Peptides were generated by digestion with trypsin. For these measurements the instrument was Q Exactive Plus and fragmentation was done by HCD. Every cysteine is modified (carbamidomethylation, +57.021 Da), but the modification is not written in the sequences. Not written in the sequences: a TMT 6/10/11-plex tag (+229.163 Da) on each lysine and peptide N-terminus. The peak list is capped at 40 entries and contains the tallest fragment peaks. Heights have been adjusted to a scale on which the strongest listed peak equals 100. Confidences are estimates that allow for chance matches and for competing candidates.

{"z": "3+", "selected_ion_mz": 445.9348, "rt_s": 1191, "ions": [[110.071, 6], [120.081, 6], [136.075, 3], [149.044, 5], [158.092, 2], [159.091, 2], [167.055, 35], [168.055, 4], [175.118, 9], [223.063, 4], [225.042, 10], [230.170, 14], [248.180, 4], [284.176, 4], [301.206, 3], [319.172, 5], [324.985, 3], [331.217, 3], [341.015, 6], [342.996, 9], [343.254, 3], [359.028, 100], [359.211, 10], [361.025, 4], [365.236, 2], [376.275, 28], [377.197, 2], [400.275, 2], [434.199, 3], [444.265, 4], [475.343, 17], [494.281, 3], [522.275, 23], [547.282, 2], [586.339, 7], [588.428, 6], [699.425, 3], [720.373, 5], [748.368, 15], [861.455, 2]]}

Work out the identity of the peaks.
[(376.28, "y1"), (522.28, "b2"), (475.34, "y2"), (748.37, "b4"), (230.17, "tag ion"), (359.21, "b1"), (588.43, "y3"), (720.37, "a4"), (494.28, "a2"), (136.08, "imm. Y"), (331.22, "a1"), (861.46, "b5")]

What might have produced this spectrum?
#1 EYPELVK | firm

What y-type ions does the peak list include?
y1, y2 and y3.